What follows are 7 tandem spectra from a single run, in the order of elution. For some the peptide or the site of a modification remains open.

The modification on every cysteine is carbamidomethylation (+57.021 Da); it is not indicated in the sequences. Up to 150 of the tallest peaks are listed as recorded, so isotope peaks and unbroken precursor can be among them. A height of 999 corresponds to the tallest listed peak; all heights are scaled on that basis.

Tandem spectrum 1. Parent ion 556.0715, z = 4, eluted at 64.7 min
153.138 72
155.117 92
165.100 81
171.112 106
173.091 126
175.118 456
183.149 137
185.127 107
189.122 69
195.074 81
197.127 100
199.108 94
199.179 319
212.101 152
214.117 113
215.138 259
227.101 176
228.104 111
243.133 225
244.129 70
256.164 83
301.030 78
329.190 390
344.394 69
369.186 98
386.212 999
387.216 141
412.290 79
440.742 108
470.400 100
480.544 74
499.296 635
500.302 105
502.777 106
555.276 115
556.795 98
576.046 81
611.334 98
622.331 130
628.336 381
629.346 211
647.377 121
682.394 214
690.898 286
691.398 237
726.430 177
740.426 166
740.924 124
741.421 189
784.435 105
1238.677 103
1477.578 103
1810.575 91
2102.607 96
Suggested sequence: KIVALAEVRPTDSVLEIGPGR as its M+1 isotope, 90%
Ions assigned: 165.100 is y3^2+; 171.112 is internal-VA; 175.118 is y1; 185.127 is internal-AL; 199.108 is internal-PT; 212.101 is internal-GPG; 215.138 is internal-LE-CO; 243.133 is internal-LE; 256.164 is internal-ALA; 329.190 is y3; 369.186 is y4-NH3; 386.212 is y4; 387.216 is y4 isotope; 412.290 is b4; 499.296 is y5; 500.302 is y5 isotope; 628.336 is y6; 647.377 is b12^2+; 690.898 is b13^2+; 691.398 is b13^2+ isotope; 740.426 is b14^2+; 740.924 is b14^2+ isotope; 741.421 is y7

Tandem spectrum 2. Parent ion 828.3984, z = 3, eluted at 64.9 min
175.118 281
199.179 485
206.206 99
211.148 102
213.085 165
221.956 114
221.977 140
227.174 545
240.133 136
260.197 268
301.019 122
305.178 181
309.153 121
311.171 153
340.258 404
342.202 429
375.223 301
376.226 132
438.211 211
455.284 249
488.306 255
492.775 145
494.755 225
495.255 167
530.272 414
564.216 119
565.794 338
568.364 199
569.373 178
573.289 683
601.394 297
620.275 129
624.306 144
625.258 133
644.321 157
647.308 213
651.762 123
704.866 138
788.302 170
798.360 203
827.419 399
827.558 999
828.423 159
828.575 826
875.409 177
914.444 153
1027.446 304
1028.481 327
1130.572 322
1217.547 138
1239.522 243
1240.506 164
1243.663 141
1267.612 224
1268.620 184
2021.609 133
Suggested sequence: LIDCHVHLAALPDGGN[+0.9840]GCYISAK as its M+1 isotope, 90%
Ions assigned: 199.179 is a2; 227.174 is b2; 305.178 is y3; 342.202 is b3; 438.211 is b7^2+; 494.755 is b8^2+; 495.255 is b8^2+ isotope; 530.272 is b9^2+; 565.794 is b10^2+; 620.275 is y12^2+; 875.409 is b7; 1027.446 is y10; 1130.572 is b10; 1239.522 is y12; 1243.663 is b11

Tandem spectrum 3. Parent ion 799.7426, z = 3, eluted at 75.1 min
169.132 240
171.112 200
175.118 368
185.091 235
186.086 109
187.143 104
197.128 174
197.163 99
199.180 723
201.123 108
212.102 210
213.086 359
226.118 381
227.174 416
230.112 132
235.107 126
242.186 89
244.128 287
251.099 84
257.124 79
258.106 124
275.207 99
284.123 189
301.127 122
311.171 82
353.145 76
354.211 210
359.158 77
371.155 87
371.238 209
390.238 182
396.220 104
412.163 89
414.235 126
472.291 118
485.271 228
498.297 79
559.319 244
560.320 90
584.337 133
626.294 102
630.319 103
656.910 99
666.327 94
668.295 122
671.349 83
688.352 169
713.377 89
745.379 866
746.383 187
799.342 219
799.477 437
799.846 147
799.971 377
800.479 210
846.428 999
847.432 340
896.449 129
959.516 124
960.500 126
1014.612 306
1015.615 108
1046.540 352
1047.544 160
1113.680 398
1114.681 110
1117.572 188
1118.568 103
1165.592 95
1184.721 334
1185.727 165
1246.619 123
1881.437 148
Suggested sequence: LIYAANFQTQEASLTGESTPVR as its M+1 isotope, 95%
Ions assigned: 169.132 is internal-PV-CO; 175.118 is y1; 186.086 is internal-AN; 197.128 is internal-PV; 199.180 is a2; 201.123 is internal-SL; 212.102 is internal-QT-H2O; 227.174 is b2; 230.112 is internal-QT; 235.107 is internal-YA; 257.124 is internal-AAN; 258.106 is internal-QE; 354.211 is y3-NH3; 371.238 is y3; 390.238 is b3; 472.291 is y4; 559.319 is y5; 560.320 is y5 isotope; 688.352 is y6; 745.379 is y7; 746.383 is y7 isotope; 846.428 is y8; 847.432 is y8 isotope; 959.516 is y9; 1046.540 is y10; 1047.544 is y10 isotope; 1117.572 is y11; 1118.568 is y11 isotope; 1246.619 is y12

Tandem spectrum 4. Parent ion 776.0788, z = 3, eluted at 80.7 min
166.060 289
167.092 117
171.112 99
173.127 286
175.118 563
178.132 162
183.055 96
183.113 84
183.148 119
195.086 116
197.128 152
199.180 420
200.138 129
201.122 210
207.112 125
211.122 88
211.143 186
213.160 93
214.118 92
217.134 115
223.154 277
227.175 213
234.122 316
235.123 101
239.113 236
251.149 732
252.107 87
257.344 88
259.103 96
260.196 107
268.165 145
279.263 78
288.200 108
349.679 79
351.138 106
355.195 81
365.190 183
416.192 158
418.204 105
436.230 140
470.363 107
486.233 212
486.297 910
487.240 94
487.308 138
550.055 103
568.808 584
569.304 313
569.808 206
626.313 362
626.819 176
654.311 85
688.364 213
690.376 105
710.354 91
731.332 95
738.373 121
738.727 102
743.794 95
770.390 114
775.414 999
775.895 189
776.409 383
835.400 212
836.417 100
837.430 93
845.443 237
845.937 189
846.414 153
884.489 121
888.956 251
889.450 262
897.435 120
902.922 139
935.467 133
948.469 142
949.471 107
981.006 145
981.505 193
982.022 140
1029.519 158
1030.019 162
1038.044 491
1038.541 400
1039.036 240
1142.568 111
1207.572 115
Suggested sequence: LHNALSPLLDDGYLEETLRR as its M+1 isotope, 90%
Ions assigned: 175.118 is y1; 223.154 is a2; 251.149 is b2; 365.190 is b3; 436.230 is b4; 568.808 is y9^2+; 626.313 is y10^2+; 626.819 is y10^2+ isotope; 845.443 is y14^2+; 888.956 is y15^2+; 889.450 is y15^2+ isotope; 981.006 is y17^2+; 981.505 is y17^2+ isotope; 1029.519 is y18-NH3^2+; 1030.019 is y18-NH3^2+ isotope; 1038.044 is y18^2+; 1038.541 is y18^2+ isotope; 1039.036 is y18^2+ 2nd isotope

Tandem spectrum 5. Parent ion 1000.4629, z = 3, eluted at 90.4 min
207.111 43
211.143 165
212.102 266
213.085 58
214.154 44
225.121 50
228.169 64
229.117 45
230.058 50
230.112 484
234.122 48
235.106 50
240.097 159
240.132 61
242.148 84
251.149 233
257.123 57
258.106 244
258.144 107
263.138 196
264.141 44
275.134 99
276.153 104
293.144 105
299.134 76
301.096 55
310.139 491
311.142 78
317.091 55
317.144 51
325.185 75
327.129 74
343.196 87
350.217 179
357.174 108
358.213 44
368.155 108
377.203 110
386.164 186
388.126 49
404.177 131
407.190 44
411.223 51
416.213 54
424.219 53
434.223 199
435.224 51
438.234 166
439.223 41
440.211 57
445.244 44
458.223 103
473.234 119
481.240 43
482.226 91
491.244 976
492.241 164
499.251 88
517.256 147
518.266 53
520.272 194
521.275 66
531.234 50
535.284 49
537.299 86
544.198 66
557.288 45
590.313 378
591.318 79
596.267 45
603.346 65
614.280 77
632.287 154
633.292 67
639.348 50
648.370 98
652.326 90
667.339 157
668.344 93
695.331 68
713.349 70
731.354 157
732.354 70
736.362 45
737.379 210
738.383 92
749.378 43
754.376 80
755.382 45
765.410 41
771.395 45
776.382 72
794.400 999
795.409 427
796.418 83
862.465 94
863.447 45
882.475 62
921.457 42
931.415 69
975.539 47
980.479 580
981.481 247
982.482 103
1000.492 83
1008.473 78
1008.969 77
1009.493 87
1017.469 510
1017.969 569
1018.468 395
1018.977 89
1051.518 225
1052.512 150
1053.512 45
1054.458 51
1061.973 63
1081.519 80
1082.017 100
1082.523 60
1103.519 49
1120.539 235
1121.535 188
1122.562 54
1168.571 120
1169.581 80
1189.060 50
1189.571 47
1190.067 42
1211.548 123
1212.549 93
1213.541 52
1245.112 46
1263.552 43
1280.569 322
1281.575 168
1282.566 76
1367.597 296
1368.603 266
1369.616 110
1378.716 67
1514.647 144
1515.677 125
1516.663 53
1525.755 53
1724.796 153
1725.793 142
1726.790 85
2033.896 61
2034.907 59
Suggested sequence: SSTQLDVKPPDP[+15.9949]LFSCCAWGFVGGTEK, 50%
Ions assigned: 207.111 is internal-FS-CO; 212.102 is internal-TQ-H2O; 213.085 is internal-PD; 214.154 is internal-QL-CO; 228.169 is internal-VK; 229.117 is internal-LD; 230.112 is internal-TQ; 235.106 is internal-FS; 242.148 is internal-QL; 258.106 is b3-H2O; 258.144 is y2-H2O; 276.153 is y2; 299.134 is internal-STQ-H2O; 310.139 is internal-PPD; 311.142 is internal-PPD isotope; 317.144 is internal-STQ; 325.185 is internal-TQL-H2O; 343.196 is internal-TQL; 357.174 is internal-QLD; 377.203 is y3; 386.164 is b4-H2O; 404.177 is b4; 416.213 is y4-H2O; 434.223 is y4; 435.224 is y4 isotope; 438.234 is internal-KPPD; 458.223 is internal-TQLD; 473.234 is y5-H2O; 482.226 is y9-NH3^2+; 491.244 is y5; 499.251 is b5-H2O; 517.256 is b5; 590.313 is y6; 591.318 is y6 isotope; 614.280 is b6-H2O; 632.287 is b6; 633.292 is b6 isotope; 713.349 is b7-H2O; 731.354 is b7; 732.354 is b7 isotope; 737.379 is y7; 738.383 is y7 isotope; 771.395 is b14^2+; 776.382 is y8-H2O; 794.400 is y8; 795.409 is y8 isotope; 796.418 is y8 2nd isotope; 980.479 is y9; 981.481 is y9 isotope; 982.482 is y9 2nd isotope; 1051.518 is y10; 1052.512 is y10 isotope; 1053.512 is y10 2nd isotope; 1061.973 is y19-H2O^2+; 1168.571 is b11; 1169.581 is b11 isotope; 1211.548 is y11; 1212.549 is y11 isotope

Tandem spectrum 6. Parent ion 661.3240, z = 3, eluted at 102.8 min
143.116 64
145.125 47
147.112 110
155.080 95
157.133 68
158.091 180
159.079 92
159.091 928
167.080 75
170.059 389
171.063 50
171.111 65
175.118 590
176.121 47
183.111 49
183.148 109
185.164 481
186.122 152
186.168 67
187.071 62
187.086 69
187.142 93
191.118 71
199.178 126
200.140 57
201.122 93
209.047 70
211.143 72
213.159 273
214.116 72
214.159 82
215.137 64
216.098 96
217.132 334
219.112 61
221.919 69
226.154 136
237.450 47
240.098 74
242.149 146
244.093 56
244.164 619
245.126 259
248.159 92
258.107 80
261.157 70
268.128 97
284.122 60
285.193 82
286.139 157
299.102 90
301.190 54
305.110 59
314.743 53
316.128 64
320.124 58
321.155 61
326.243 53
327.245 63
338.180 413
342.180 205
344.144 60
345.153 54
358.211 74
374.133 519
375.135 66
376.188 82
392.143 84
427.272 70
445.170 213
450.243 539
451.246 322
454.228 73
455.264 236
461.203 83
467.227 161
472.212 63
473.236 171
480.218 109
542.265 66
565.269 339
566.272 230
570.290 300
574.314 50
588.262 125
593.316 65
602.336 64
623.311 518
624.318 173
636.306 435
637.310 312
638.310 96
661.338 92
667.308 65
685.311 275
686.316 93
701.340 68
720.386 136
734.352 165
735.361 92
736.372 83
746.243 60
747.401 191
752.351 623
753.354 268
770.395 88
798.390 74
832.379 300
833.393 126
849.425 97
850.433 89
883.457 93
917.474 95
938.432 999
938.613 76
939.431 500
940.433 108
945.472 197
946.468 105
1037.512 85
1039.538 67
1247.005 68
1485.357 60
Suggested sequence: FPPFLDDLVWEK[+27.9949]EYR, 90%
Ions assigned: 158.091 is y1-NH3; 159.091 is Imm-W; 175.118 is y1; 176.121 is y1 isotope; 217.132 is a2; 245.126 is b2; 321.155 is y2-NH3; 338.180 is y2; 342.180 is b3; 344.144 is internal-LDD; 358.211 is internal-PFL; 455.264 is internal-PPFL; 461.203 is y6-NH3^2+; 467.227 is y3; 473.236 is internal-PFLD; 570.290 is internal-PPFLD; 588.262 is internal-PFLDD; 602.336 is b5; 623.311 is y4; 624.318 is y4 isotope; 685.311 is internal-PPFLDD; 686.316 is internal-PPFLDD isotope; 734.352 is y5-H2O; 735.361 is y5-H2O isotope; 752.351 is y5; 753.354 is y5 isotope; 832.379 is b7; 917.474 is a8; 938.432 is y6; 939.431 is y6 isotope; 940.433 is y6 2nd isotope; 945.472 is b8; 946.468 is b8 isotope; 1037.512 is y7

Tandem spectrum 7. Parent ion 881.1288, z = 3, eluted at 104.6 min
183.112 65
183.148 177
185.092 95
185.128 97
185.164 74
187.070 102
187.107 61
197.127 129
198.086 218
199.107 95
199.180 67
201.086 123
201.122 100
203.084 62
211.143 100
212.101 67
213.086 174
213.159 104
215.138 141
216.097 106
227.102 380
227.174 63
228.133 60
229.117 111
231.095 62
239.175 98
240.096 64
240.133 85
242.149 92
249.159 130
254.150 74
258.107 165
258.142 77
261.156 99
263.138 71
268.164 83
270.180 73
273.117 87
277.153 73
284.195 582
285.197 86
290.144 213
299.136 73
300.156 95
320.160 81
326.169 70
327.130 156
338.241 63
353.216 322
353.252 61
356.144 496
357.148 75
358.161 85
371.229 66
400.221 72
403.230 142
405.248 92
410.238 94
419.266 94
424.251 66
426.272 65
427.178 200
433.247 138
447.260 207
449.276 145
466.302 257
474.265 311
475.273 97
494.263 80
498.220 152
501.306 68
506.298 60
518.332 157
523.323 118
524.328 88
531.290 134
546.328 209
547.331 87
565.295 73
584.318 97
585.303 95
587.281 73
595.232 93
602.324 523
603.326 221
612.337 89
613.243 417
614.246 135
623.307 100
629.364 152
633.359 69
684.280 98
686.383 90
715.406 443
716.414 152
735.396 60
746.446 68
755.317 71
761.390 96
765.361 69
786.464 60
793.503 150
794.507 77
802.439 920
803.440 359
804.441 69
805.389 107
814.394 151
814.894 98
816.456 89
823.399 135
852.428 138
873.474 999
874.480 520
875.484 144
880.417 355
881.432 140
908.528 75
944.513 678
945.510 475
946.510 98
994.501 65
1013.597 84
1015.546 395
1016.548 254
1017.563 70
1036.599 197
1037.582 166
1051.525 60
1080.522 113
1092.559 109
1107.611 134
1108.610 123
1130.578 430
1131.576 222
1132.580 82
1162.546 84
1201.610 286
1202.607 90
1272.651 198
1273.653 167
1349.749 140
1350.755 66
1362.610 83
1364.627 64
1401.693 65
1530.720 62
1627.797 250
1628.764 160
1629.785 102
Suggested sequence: GLLYVSLGPLPEEAADAAASLQALDR as its M+1 isotope, 99%
Ions assigned: 183.112 is internal-SL-H2O; 183.148 is internal-PL-CO; 185.128 is internal-AL; 187.070 is internal-AD; 187.107 is internal-VS; 199.107 is internal-PE-CO; 199.180 is internal-LL-CO; 201.086 is internal-EA; 201.122 is internal-SL; 211.143 is internal-PL; 227.102 is internal-PE; 227.174 is internal-LL; 229.117 is internal-LD; 240.133 is internal-SLG-H2O; 242.149 is internal-LQ; 249.159 is internal-LY-CO; 258.107 is internal-AAD; 258.142 is internal-SLG; 263.138 is internal-YV; 268.164 is internal-LGP; 273.117 is y2-NH3; 277.153 is internal-LY; 284.195 is b3; 285.197 is b3 isotope; 290.144 is y2; 300.156 is internal-ALD; 356.144 is internal-PEE; 357.148 is internal-PEE isotope; 403.230 is y3; 419.266 is a4; 426.272 is internal-LQAL; 427.178 is internal-PEEA; 447.260 is b4; 474.265 is y4; 475.273 is y4 isotope; 498.220 is internal-PEEAA; 518.332 is a5; 546.328 is b5; 547.331 is b5 isotope; 584.318 is y5-H2O; 585.303 is y5-NH3; 602.324 is y5; 603.326 is y5 isotope; 613.243 is internal-PEEAAD; 614.246 is internal-PEEAAD isotope; 633.359 is b6; 715.406 is y6; 716.414 is y6 isotope; 746.446 is b7; 802.439 is y7; 803.440 is y7 isotope; 804.441 is y7 2nd isotope; 805.389 is y16-H2O^2+; 814.394 is y16^2+; 814.894 is y16^2+ isotope; 873.474 is y8; 874.480 is y8 isotope; 875.484 is y8 2nd isotope; 944.513 is y9; 945.510 is y9 isotope; 946.510 is y9 2nd isotope; 1013.597 is b10; 1015.546 is y10; 1016.548 is y10 isotope; 1130.578 is y11; 1131.576 is y11 isotope; 1132.580 is y11 2nd isotope; 1201.610 is y12; 1202.607 is y12 isotope; 1272.651 is y13; 1273.653 is y13 isotope; 1401.693 is y14; 1530.720 is y15; 1627.797 is y16

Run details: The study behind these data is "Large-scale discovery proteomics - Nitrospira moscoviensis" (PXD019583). The specimen is from Nitrospira moscoviensis. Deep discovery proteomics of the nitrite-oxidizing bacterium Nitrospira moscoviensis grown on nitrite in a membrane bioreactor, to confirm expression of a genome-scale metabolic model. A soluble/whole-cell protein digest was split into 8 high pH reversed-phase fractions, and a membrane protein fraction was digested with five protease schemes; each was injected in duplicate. Sample details: run type: fraction series; strain: M-1; genome: NZ_CP011801.1; material: cells; medium: NOB mineral salts medium with nitrite; setting: membrane bioreactor, steady state; extract: soluble protein fraction, high pH reversed-phase fractionated; fraction: high pH fraction 6. Proteolysis was carried out with trypsin. Instrument | Q Exactive.